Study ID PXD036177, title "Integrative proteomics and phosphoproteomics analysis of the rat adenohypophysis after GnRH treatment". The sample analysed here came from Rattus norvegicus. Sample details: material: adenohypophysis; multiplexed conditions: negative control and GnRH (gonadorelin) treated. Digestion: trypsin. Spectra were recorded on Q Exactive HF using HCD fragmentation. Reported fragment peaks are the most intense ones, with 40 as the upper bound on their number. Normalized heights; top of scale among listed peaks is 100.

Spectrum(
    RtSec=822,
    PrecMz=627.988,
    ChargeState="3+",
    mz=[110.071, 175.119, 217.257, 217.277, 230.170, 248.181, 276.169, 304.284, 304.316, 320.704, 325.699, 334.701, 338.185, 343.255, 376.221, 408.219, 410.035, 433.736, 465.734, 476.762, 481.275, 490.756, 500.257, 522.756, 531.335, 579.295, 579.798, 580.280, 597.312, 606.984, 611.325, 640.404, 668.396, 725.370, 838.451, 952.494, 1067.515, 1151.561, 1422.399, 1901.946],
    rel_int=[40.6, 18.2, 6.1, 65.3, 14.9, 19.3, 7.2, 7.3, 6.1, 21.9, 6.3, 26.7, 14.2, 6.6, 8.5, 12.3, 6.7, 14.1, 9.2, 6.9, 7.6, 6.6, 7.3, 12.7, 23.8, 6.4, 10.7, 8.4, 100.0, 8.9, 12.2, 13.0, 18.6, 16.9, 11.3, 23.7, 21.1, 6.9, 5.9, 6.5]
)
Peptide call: [TMT6plex]-LTSHM[Oxidation]N[Deamidated]NLQPSHTR
Certainty: near certain
Chemical formula: C75[13C]4H129N24[15N]O26S; Share of listed intensity explained: 61%; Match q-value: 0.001; Observed mass: 1880.942 Da; Stretches of unproven order: T2-S3, S11-H12
Peak assignments: 597.31 -> y5+ | 110.07 -> Imm-H | 334.70 -> b4++ | 531.34 -> b3+ | 952.49 -> y8+ | 1067.52 -> y9+ | 668.40 -> b4+ | 175.12 -> y1+ | 725.37 -> y6+ | 230.17 -> cleaved tag | 522.76 -> b7++ | 408.22 -> b5++ | 838.45 -> y7+ | 465.73 -> b6++ | 580.28 -> y5-NH3+ | 500.26 -> y4+ | 276.17 -> y2+ | 343.26 -> b1+ | 579.30 -> b8++ | 325.70 -> b4-H2O++